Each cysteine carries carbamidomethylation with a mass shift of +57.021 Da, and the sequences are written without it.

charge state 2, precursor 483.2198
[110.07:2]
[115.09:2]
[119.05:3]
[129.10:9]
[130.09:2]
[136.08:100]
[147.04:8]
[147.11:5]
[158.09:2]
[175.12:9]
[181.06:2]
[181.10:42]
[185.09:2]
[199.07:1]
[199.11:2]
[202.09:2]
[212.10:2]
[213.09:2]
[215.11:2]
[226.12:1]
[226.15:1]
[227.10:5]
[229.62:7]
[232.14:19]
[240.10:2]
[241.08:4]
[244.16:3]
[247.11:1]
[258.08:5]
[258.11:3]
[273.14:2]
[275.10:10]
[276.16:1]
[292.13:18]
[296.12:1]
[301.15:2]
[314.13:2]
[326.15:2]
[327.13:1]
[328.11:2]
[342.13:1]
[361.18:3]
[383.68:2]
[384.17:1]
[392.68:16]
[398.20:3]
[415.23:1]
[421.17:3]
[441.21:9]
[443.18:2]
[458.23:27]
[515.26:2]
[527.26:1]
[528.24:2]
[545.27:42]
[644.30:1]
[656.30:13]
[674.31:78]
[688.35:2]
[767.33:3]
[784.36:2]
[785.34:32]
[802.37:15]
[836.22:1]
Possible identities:
- YQESPEGR - very high
PTMs: none
Molecular formula: C40H60N12O16
Calculated monoisotopic mass: 964.4250 Da
Precursor error: +0.0 ppm
Intensity explained: 77%
Bonds covered: 7 of 7
Organism: Homo sapiens
Measured neutral mass: 964.425 Da
Ions assigned: 136.08 [immonium Y] | 158.09 [y1-NH3+] | 175.12 [y1+] | 185.09 [internal SP] | 199.11 [internal PE-CO] | 215.11 [y2-NH3+] | 227.10 [internal PE] | 229.62 [y4++] | 232.14 [y2+] | 240.10 [internal QE-H2O] | 258.11 [internal QE] | 273.14 [y5++] | 275.10 [b2-NH3+] | 292.13 [b2+] | 296.12 [internal ESP-H2O] | 314.13 [internal ESP] | 361.18 [y3+] | 392.68 [y7-H2O++] | 421.17 [b3+] | 441.21 [y4-NH3+] | 443.18 [internal ESPE] | 458.23 [y4+] | 527.26 [y5-H2O+] | 528.24 [y5-NH3+] | 545.27 [y5+] | 656.30 [y6-H2O+] | 674.31 [y6+] | 784.36 [y7-H2O+] | 785.34 [y7-NH3+] | 802.37 [y7+]

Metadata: The sample under study is from Homo sapiens. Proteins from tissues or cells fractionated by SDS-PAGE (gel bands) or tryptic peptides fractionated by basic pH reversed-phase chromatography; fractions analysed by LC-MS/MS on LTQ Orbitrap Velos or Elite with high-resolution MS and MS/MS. Recorded for this sample: clinical group: histologically normal; time: adult; material: B cells; extract: basic reversed-phase peptide fractionation; method: basic reversed-phase fractionation, LTQ Orbitrap Elite; fraction: 08. Proteins were digested with trypsin. Precursors were fragmented using HCD.